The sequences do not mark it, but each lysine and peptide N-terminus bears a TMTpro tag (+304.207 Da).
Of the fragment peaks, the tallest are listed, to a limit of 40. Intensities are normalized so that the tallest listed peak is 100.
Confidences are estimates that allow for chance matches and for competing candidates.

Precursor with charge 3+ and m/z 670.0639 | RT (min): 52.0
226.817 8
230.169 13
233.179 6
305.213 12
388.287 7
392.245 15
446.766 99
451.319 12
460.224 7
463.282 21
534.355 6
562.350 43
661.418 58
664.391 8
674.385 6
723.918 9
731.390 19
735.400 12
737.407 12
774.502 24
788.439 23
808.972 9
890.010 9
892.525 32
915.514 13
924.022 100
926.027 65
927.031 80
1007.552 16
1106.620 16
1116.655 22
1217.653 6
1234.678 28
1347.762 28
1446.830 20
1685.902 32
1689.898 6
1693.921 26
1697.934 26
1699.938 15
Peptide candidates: {"SAVVIQVDGNNRK": "near certain, 99%"}
Modifications: only the fixed ones
Formula: C74[13C]14H152N22[15N]4O26
Source protein: Branched-chain amino acid ABC transporter, amino acid-binding protein (Bd3385, Q6MHZ9)
Protein positions: 354-366
Organism: Bdellovibrio bacteriovorus
Stretches of unproven order: G9-R12
Interpreted peaks:
226.817 8 unknown
230.169 13 unknown
233.179 6 unknown
305.213 12 whole tag
388.287 7 unknown
392.245 15 b1
446.766 99 y5++
451.319 12 y1
460.224 7 unknown
463.282 21 b2
534.355 6 a3
562.350 43 b3
661.418 58 b4
664.391 8 precursor-NH3+++
674.385 6 y9++
723.918 9 y10++
731.390 19 unknown
735.400 12 unknown
737.407 12 unknown
774.502 24 b5
788.439 23 unknown
808.972 9 y12++
890.010 9 unknown
892.525 32 y5
915.514 13 unknown
924.022 100 unknown
926.027 65 unknown
927.031 80 unknown
1007.552 16 y6
1106.620 16 y7
1116.655 22 b8
1217.653 6 y8-NH3
1234.678 28 y8
1347.762 28 y9
1446.830 20 y10
1685.902 32 unknown
1689.898 6 unknown
1693.921 26 unknown
1697.934 26 unknown
1699.938 15 unknown

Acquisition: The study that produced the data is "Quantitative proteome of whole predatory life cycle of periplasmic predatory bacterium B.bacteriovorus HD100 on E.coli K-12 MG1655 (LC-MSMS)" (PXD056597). The analysed material came from Bdellovibrio bacteriovorus HD100. Sample conditions: strain: HD100 and K-12 MG1655; material: cell pellet; genotype: wild type; medium: Ca/HEPES buffer. Enzyme used for proteolysis: trypsin. The spectra were recorded on Orbitrap Fusion Lumos.